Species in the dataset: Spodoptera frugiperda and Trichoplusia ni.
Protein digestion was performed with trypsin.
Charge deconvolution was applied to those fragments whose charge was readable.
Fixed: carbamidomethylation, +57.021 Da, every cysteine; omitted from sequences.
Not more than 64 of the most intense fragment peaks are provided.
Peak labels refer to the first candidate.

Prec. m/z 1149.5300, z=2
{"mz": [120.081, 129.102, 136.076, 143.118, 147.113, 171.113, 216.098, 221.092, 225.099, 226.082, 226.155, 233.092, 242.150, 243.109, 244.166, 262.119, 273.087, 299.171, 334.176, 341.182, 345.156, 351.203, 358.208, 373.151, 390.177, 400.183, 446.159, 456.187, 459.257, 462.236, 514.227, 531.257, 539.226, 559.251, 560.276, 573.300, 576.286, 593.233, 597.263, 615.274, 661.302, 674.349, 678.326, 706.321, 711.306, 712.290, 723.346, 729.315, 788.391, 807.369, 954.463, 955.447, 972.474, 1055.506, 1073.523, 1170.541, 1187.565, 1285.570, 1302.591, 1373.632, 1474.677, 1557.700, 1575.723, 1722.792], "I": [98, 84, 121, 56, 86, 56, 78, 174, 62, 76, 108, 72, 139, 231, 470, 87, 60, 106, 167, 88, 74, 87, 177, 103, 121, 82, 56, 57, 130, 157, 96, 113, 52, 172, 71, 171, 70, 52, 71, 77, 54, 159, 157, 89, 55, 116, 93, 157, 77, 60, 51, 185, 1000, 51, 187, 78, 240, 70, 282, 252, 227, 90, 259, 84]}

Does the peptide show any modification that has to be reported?
None to report.

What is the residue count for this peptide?
It contains 21 residues.

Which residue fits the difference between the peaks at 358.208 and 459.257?
The residue matching the gap of 101.049 is threonine (T), residue mass 101.048.

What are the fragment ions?
mz,ion
147.113,y1+
244.166,y2+
358.208,y3+
459.257,y4+
573.300,y5+
674.349,y6+
788.391,y7+
972.474,y9+
1073.523,y10+
1187.565,y11+
1302.591,y12+
1373.632,y13+
1474.677,y14+
1575.723,y15+
1722.792,y16+
221.092,b2+
334.176,b3+
462.236,b4+
723.346,b6+
129.102,y1-H2O+
226.155,y2-H2O+
341.182,y3-NH3+
954.463,y9-H2O+
955.447,y9-NH3+
1055.506,y10-H2O+
1170.541,y11-NH3+
1285.570,y12-NH3+
559.251,b5-NH3+
706.321,b6-NH3+
807.369,b7-NH3+
143.118,internal GI-CO
171.113,internal GI
216.098,internal NT
242.150,internal IQ
243.109,internal QN
262.119,internal NF
299.171,internal GIQ
390.177,internal QNF
400.183,internal NTPS
514.227,internal PSNTN
615.274,internal PSNTNT
120.081,immonium F
136.076,immonium Y

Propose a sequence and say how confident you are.
1) YGIQNFTTADNTPSNTNTNPK (confident)

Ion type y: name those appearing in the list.
y1, y2, y3, y4, y5, y6, y7, y9, y10, y11, y12, y13, y14, y15 and y16.

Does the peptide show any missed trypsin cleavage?
None were missed.